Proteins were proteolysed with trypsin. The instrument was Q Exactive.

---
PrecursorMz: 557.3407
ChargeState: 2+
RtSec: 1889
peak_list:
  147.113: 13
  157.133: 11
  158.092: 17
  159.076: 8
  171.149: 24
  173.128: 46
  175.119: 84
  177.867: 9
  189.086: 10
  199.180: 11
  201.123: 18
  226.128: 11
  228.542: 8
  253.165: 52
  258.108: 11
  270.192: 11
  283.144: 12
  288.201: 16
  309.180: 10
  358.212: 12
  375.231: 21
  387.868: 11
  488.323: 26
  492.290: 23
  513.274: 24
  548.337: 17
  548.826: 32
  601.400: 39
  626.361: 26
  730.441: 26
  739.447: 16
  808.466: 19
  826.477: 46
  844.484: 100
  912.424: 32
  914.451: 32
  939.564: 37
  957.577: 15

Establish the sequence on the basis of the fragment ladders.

The precursor ion at m/z 557.3407 carries charge 2+, so its neutral mass is 1112.667 Da.

We read the y series from the C-terminus, starting from water plus a proton (19.018):
y1 175.119: +156.101 = R
y2 288.201: +113.082 = L/I
y3 375.231: +87.030 = S
y4 488.323: +113.092 = L/I
y5 601.400: +113.077 = L/I
y6 730.441: +129.041 = E
y7 844.484: +114.043 = N
Gap from the last y ion to MH+: 269.19 = a gap that may be L/I + R (this step gives no order)

b ions: N-terminus first, starting mass one proton (1.007):
b2 270.192: +269.185 = a gap that may be L/I + R (this step gives no order)
b4 513.274: +243.082 = a gap that may be D + Q, or E + N, or G + W (this step gives no order)
b5 626.361: +113.087 = L/I
b6 739.447: +113.086 = L/I
b7 826.477: +87.030 = S
b8 939.564: +113.087 = L/I
From the final b ion to the full peptide (MH+, water subtracted): 156.10 = R

These steps get as far as [269.185 Da]NELLSLR, leaving the gaps open. Leu and Ile weigh the same, so both are written L.

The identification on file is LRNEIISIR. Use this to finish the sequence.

The gap of 269.185 is LR, calculated 269.185.
Whole peptide: calculated 1112.667 Da, measured 1112.667.

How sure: 0.99
Peaks accounted for: 175.119 = y1 | 288.201 = y2 | 375.231 = y3 | 488.323 = y4 | 601.400 = y5 | 730.441 = y6 | 844.484 = y7 | 270.192 = b2 | 513.274 = b4 | 626.361 = b5 | 739.447 = b6 | 826.477 = b7 | 939.564 = b8 | 158.092 = y1-NH3 | 358.212 = y3-NH3 | 492.290 = y8-NH3++ | 253.165 = b2-NH3 | 808.466 = b7-H2O | 548.337 = p-H2O++ | 548.826 = p-NH3++ | 173.128 = int(IS-CO) | 201.123 = int(IS)